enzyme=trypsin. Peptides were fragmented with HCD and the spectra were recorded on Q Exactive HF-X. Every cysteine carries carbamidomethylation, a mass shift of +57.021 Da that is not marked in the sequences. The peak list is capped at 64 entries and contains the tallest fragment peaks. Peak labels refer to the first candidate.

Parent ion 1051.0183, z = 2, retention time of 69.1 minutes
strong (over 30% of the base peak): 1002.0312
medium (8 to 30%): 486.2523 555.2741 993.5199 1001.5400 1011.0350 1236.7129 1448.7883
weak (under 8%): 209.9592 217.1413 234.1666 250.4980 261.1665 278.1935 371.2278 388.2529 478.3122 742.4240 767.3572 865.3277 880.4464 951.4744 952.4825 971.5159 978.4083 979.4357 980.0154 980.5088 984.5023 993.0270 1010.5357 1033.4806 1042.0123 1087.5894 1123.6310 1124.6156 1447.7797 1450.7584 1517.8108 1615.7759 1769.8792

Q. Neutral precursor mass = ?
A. With 1.00728 as the proton mass, (m/z − 1.00728) × 2 = 2100.022 Da.

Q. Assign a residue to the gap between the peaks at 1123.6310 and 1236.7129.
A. Gap 113.0819: leucine or isoleucine (L/I), residue mass 113.0841.

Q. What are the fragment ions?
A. y2 278.1935 | y4 478.3122 | y6 742.4240 | y10 1123.6310 | y11 1236.7129 | y13 1448.7883 | y14 1615.7759 | b2 234.1666 | b3 371.2278 | b4 486.2523 | b7 865.3277 | b8 978.4083 | y2-NH3 261.1665 | y14-H3PO4 1517.8108 | y16-H3PO4 1769.8792 | b2-NH3 217.1413 | b5-H3PO4 555.2741 | b7-H3PO4 767.3572 | b8-H3PO4 880.4464 | b9-H3PO4 951.4744 | precursor-H3PO4²⁺ 1002.0312 | precursor-H2O²⁺ 1042.0123

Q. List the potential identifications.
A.
1) AR(+6)HDS(ph)PDLAPNVTYSLPR(+6): almost certain, 99%

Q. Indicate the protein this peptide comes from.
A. BUD13 homolog (BUD13, Q9BRD0), residues 267 to 284.

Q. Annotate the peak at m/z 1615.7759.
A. The ion at m/z 1615.7759 is y14, corresponding to the last 14 residues (SPDLAPNVTYSLPR), charge 1+.